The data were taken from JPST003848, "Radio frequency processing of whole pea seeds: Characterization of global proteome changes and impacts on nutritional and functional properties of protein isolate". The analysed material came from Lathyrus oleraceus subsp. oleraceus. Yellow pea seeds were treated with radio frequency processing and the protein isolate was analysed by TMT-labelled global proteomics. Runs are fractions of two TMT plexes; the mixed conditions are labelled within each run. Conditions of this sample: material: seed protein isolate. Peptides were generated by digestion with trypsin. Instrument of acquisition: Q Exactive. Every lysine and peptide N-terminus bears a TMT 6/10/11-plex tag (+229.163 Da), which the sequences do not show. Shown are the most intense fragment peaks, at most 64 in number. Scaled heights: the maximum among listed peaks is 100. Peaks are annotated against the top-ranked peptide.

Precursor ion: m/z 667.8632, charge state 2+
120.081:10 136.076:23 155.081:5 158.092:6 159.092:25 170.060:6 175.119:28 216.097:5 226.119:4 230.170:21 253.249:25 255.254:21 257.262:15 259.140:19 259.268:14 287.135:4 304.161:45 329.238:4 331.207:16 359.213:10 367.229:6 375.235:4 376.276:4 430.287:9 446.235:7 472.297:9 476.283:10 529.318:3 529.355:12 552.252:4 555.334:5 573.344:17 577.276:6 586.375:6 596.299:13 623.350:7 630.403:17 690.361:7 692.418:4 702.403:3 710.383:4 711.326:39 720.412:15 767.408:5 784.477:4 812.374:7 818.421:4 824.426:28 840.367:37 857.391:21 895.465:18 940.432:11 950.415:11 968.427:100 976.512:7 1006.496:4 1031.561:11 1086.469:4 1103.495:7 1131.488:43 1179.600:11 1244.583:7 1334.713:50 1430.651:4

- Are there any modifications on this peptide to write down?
  None.

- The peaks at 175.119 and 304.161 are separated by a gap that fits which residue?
  It works out to 129.042, which fits glutamate (E) (residue mass 129.043).

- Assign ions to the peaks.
  y1 +R: 175.119
y2 +E: 304.161
y8: 976.512
b1 +E: 359.213
b2 +L: 472.297
b3 +T: 573.344
b4 +F: 720.412
b7 +PVD: 1031.561
y1-NH3: 158.092
y2-NH3: 287.135
b3-H2O: 555.334
b4-H2O: 702.403
a4: 692.418
p: 1334.713
Imm-F: 120.081
whole tag: 230.170

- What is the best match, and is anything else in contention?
  ELTFPVDER [99%]
Likely co-fragmented peptide: VTVTPGATDDQIMDGVR/3 at m/z 668.68, with y3 331.207, b2 430.287, y4 446.235, b3 529.355, y5 577.276, b4 630.403, y6 690.361, b6 784.477, y7 818.421